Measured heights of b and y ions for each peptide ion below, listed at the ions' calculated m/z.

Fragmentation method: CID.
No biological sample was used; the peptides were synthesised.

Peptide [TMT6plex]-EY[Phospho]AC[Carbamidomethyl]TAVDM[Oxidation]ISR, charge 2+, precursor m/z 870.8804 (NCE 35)
1219.490:100.0(b8) 522.270:41.0(y4) 1104.463:34.0(b7) 807.403:33.0(y7) 637.297:13.0(y5)
833.310:12.0(b4) 1139.518:12.0(y10) 673.280:11.0(b3) 359.213:10.0(b1) 1005.395:10.0(b6)
602.242:8.0(b2) 736.366:8.0(y6) 908.451:8.0(y8) 1068.481:6.0(y9) 1382.548:6.0(y11)
1366.526:5.0(b9) 1479.610:5.0(b10) 934.358:4.0(b5) 262.151:2.0(y2) 375.235:2.0(y3)
1566.642:2.0(b11) 691.778:1.0(y11²⁺)

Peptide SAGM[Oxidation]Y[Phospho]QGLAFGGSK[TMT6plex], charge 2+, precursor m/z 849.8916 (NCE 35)
577.351:100.0(y4) 795.456:87.0(y6) 724.419:85.0(y5) 965.562:51.0(y8) 770.857:31.0(y12²⁺)
1122.433:26.0(b10) 376.276:23.0(y1) 975.364:22.0(b9) 904.327:20.0(b8) 520.329:17.0(y3)
1093.620:17.0(y9) 606.163:13.0(b5) 734.221:13.0(b6) 806.376:12.0(y13²⁺) 463.308:11.0(y2)
908.540:11.0(y7) 1336.650:9.0(y10) 791.243:7.0(b7) 1323.508:6.0(b13) 742.346:5.0(y11²⁺)
668.829:4.0(y10²⁺) 1179.454:4.0(b11) 363.133:3.0(b4) 1236.475:3.0(b12) 547.314:1.0(y9²⁺)

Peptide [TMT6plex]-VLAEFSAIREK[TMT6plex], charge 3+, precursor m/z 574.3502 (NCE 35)
540.324:100.0(y7²⁺) 642.402:47.0(b4) 696.906:30.0(y10²⁺) 505.318:23.0(y2) 376.276:18.0(y1)
329.239:15.0(b1) 513.360:11.0(b3) 442.323:9.0(b2) 774.503:9.0(y4) 604.845:7.0(y8²⁺)
947.540:7.0(b7) 789.471:6.0(b5) 423.274:4.0(y5²⁺) 876.503:4.0(b6) 188.642:2.0(y1²⁺)
331.213:2.0(y3²⁺) 387.755:2.0(y4²⁺) 466.790:2.0(y6²⁺) 661.419:2.0(y3) 253.163:1.0(y2²⁺)
1060.624:1.0(b8)

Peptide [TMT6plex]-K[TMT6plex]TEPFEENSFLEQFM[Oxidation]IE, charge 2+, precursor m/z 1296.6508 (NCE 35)
1166.582:100.0(b15²⁺) 1019.530:89.0(b13²⁺) 1093.065:43.0(b14²⁺) 955.501:29.0(b12²⁺) 817.518:28.0(b3)
890.980:27.0(b11²⁺) 1190.682:27.0(b6) 1780.952:21.0(b11) 1909.995:19.0(b12) 1223.124:18.0(b16²⁺)
1667.868:14.0(b10) 760.904:13.0(b9²⁺) 1433.768:13.0(b8) 834.438:12.0(b10²⁺) 1319.725:11.0(b7)
1061.640:9.0(b5) 587.428:8.0(b1) 1520.800:8.0(b9) 717.387:7.0(b8²⁺) 688.476:5.0(b2)
1775.783:4.0(y14) 408.180:2.0(y3) 555.248:2.0(y4) 683.307:2.0(y5) 812.349:2.0(y6)
925.434:2.0(y7) 1159.534:2.0(y9) 914.571:1.0(b4) 1072.502:1.0(y8) 1273.577:1.0(y10)

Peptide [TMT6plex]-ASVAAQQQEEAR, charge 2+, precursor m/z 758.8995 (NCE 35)
1030.491:100.0(y9) 558.345:88.0(b4) 1216.592:76.0(y11) 487.308:70.0(b3) 629.382:65.0(b5)
959.454:64.0(y8) 388.239:57.0(b2) 1271.643:57.0(b10) 885.499:37.0(b7) 301.207:35.0(b1)
1142.600:35.0(b9) 1129.560:33.0(y10) 888.417:30.0(y7) 246.156:28.0(y2) 1013.558:25.0(b8)
1342.680:23.0(b11) 375.199:20.0(y3) 632.300:15.0(y5) 504.241:8.0(y4) 480.231:2.0(y8²⁺)
515.749:2.0(y9²⁺)

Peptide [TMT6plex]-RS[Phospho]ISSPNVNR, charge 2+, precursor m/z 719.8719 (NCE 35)
599.326:100.0(y5) 686.358:47.0(y6) 386.271:45.0(b1) 886.474:34.0(y8) 773.390:29.0(y7)
1053.472:25.0(y9) 632.816:20.0(b9²⁺) 1264.625:13.0(b9) 387.199:11.0(y7²⁺) 1150.582:8.0(b8)
289.162:7.0(y2) 343.683:6.0(y6²⁺) 388.230:6.0(y3) 502.273:6.0(y4) 575.795:6.0(b8²⁺)
840.418:6.0(b5) 937.471:6.0(b6) 753.386:5.0(b4) 1051.514:5.0(b7) 526.260:4.0(b7²⁺)
527.240:4.0(y9²⁺) 553.270:4.0(b2) 666.354:4.0(b3) 420.713:2.0(b5²⁺) 443.741:2.0(y8²⁺)
469.239:1.0(b6²⁺)

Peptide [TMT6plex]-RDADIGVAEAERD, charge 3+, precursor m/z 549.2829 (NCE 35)
344.185:100.0(b4²⁺) 578.812:34.0(b9²⁺) 690.305:33.0(y6) 959.479:32.0(y9) 514.290:26.0(b8²⁺)
678.852:24.0(b11²⁺) 490.226:23.0(y4) 478.772:19.0(b7²⁺) 251.153:18.0(b2²⁺) 429.238:17.0(b6²⁺)
619.268:15.0(y5) 614.330:14.0(b10²⁺) 846.395:13.0(y8) 687.362:8.0(b4) 857.468:8.0(b6)
290.146:7.0(y2) 286.671:5.0(b3²⁺) 789.374:5.0(y7) 400.727:4.0(b5²⁺) 419.188:3.0(y3)
956.536:3.0(b7) 1145.543:3.0(y11) 193.639:2.0(b1²⁺) 501.298:2.0(b2) 800.446:2.0(b5)
537.757:1.0(y10²⁺) 572.335:1.0(b3)